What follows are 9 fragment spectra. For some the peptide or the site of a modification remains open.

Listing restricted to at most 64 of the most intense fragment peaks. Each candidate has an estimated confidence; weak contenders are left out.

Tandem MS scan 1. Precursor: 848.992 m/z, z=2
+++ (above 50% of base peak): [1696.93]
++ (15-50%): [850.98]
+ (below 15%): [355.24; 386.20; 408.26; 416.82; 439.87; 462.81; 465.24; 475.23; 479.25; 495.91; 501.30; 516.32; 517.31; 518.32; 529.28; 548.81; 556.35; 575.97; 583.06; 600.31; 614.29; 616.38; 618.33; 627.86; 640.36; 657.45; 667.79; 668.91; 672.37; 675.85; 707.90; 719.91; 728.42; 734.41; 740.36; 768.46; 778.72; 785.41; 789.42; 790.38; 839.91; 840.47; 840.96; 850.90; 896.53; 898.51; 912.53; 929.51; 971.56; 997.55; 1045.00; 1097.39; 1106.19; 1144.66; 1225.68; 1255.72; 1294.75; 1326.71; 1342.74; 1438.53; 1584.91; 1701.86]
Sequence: LQLAQK[hydroxyisobutyryl]QWVLQQK
P(correct): 80%
Precursor neutral mass: 1695.969 Da
Identified fragments:
355.24: b3
386.20: y3-17
408.26: b4-18
516.32: y4
719.91: y11-17^2+
728.42: y11^2+
768.46: b6
840.47: parent-17^2+
896.53: b7
929.51: y7
1294.75: b10
1342.74: y10

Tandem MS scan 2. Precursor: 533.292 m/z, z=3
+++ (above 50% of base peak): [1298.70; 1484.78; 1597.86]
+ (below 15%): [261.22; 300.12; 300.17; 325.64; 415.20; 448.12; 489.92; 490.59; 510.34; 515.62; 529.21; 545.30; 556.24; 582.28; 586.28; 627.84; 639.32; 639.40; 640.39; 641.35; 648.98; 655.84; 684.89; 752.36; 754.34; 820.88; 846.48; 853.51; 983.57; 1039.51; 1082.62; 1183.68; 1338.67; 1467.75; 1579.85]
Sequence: IWDTTQK[hydroxyisobutyryl]EHLLK
P(correct): 90%
PTMs: hydroxyisobutyrylation on K7
Backbone bonds with an ion: 7 of 11
Protein match: WD repeat-containing protein 1 (Wdr1, O88342)
Taxon: Mus musculus
Precursor neutral mass: 1596.854 Da
Identified fragments:
300.17: b2
415.20: b3
510.34: y4
545.30: int. TTQK[hydroxyisobutyryl]
853.51: y6
1082.62: y8
1183.68: y9
1298.70: y10
1338.67: b10
1467.75: y11-17
1484.78: y11
1597.86: parent

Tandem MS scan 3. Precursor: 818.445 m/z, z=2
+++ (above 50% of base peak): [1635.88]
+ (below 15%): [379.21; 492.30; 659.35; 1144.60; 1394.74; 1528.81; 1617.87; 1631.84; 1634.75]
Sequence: AAVHLEGK[hydroxyisobutyryl]IEQAQR
P(correct): 30%
Precursor neutral mass: 1634.875 Da
Identified fragments:
379.21: b4
492.30: b5
1144.60: y9
1394.74: y11
1635.88: parent

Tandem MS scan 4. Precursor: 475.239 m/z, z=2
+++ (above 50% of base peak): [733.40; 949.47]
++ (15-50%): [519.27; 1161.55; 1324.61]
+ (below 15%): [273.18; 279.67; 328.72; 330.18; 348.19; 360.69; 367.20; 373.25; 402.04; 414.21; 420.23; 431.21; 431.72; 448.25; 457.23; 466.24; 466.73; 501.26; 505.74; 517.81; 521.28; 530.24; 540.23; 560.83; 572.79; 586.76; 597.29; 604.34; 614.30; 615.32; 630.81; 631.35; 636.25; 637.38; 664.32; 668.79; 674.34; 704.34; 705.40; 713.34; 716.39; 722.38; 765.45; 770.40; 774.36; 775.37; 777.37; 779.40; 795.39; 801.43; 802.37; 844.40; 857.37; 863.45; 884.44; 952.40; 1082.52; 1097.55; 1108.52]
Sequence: SEK[hydroxyisobutyryl]SWAR
P(correct): 90%
PTMs: hydroxyisobutyrylation on K3
Backbone bonds with an ion: 5 of 6
Protein match: Tight junction protein 1 (Tjp1, P39447)
Taxon: Mus musculus
Precursor neutral mass: 948.463 Da
Identified fragments:
367.20: y5^2+
431.21: b3
431.72: y6^2+
466.24: parent-18^2+
466.73: parent-17^2+
501.26: y4-18
519.27: y4
704.34: b5
716.39: y5-17
733.40: y5
775.37: b6
949.47: parent

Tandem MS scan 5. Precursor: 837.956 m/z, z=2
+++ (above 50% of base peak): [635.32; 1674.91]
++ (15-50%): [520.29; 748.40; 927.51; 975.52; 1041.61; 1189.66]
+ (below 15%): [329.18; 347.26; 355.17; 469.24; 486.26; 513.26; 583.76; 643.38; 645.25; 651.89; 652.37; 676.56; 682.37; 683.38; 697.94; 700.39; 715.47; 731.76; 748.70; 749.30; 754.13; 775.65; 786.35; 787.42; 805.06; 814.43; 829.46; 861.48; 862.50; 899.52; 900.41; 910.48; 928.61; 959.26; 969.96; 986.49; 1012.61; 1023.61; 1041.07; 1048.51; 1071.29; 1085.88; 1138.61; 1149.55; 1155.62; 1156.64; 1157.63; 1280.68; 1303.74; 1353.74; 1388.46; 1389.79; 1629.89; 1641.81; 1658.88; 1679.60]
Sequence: GDISLK[hydroxyisobutyryl]NIIDPTFR
P(correct): 90%
PTMs: hydroxyisobutyrylation on K6
Backbone bonds with an ion: 6 of 13
Protein match: Di-N-acetylchitobiase (Ctbs, Q8R242)
Taxon: Mus musculus
Precursor neutral mass: 1673.897 Da
Identified fragments:
329.18: int. K[hydroxyisobutyryl]N
486.26: b5
520.29: y4
635.32: y5
700.39: b6
748.40: y6
814.43: b7
861.48: y7
899.52: a8
910.48: b8-17
927.51: b8
975.52: y8
1138.61: b10-17
1155.62: b10
1189.66: y9
1674.91: parent

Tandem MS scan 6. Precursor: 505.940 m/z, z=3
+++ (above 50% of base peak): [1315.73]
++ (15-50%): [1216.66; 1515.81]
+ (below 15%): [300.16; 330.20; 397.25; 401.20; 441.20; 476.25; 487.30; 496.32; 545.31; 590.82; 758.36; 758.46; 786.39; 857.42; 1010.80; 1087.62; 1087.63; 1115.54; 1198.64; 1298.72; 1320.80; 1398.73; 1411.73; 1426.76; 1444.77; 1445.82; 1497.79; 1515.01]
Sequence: AEVEDK[hydroxyisobutyryl]VYVHLK
P(correct): 85%
PTMs: hydroxyisobutyrylation on K6
Backbone bonds with an ion: 8 of 11
Protein match: Ceruloplasmin (Cp, Q61147)
Taxon: Mus musculus
Precursor neutral mass: 1514.798 Da
Identified fragments:
300.16: b3
330.20: y5^2+
397.25: y3
496.32: y4
758.36: b6
758.46: y6
857.42: b7
1087.62: y8
1198.64: y9-18
1216.66: y9
1298.72: y10-17
1315.73: y10
1426.76: y11-18
1444.77: y11
1515.81: parent

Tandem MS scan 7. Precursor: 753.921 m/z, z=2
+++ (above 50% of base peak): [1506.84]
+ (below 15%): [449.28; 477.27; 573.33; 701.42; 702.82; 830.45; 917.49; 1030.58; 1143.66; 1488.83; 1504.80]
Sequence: LSYLLSEKPK[Lactyl]EK
P(correct): 75%
Could also be: LSYLLSEK[Lactyl]PKEK, probability 10%
These differ only in where the modification sits.
Protein match: FAST kinase domain-containing protein 4 (Tbrg4, Q91YM4)
Taxon: Mus musculus
Precursor neutral mass: 1505.827 Da
Identified fragments, assuming the first:
449.28: a4
477.27: b4
573.33: y4
701.42: y5
830.45: y6
917.49: y7
1030.58: y8
1143.66: y9
1506.84: parent

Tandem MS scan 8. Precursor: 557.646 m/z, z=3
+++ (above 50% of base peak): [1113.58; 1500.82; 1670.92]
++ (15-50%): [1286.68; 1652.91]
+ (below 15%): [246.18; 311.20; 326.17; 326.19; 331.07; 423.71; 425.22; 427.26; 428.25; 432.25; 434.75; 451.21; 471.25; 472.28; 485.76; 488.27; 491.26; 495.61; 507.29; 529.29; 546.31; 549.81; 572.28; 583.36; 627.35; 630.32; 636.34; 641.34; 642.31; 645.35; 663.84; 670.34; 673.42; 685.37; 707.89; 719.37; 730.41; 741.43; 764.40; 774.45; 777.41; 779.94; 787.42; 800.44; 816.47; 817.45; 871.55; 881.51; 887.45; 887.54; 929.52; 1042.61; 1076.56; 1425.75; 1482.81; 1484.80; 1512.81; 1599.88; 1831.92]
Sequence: AVK[hydroxyisobutyryl]DELLSEKPEVK
P(correct): 90%
PTMs: hydroxyisobutyrylation on K3
Backbone bonds with an ion: 7 of 13
Protein match: Nuclear factor 1 A-type (Nfia, Q02780)
Taxon: Mus musculus
Precursor neutral mass: 1669.916 Da
Identified fragments:
246.18: y2
326.17: int. PEV
472.28: y4
800.44: y13^2+
929.52: y8
1042.61: y9
1286.68: y11
1425.75: b12
1482.81: y12-18
1500.82: y12
1599.88: y13
1670.92: parent

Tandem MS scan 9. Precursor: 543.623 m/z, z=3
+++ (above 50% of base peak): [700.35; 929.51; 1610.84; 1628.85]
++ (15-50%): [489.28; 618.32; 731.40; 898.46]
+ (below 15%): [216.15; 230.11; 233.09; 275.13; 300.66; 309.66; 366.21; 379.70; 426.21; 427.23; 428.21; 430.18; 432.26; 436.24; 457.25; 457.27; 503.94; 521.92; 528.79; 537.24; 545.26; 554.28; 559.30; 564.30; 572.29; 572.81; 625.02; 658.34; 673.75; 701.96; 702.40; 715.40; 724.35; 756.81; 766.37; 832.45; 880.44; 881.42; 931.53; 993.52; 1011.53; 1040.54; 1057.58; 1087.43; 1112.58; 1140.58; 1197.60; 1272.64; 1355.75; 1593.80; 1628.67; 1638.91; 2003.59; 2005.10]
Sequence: HHPSIQPTLEGGK[Lactyl]R
P(correct): 75%
Precursor neutral mass: 1627.847 Da
Identified fragments:
230.11: b4^2+
275.13: b2
300.66: y5-18^2+
309.66: y5^2+
366.21: y6^2+
432.26: y3
489.28: y4
554.28: b5-18
572.29: b5
618.32: y5
700.35: b6
731.40: y6
832.45: y7
880.44: b8-18
881.42: b8-17
898.46: b8
929.51: y8
993.52: b9-18
1011.53: b9
1040.54: y9-17
1057.58: y9
1112.58: a10
1140.58: b10
1197.60: b11
1628.85: parent

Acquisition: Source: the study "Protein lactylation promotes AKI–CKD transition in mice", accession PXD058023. Taxon: Mus musculus. The digesting enzyme was trypsin. MS used: timsTOF Pro. These are deconvoluted peaks, so an ion of higher charge, the precursor included, can appear at its 1+ m/z.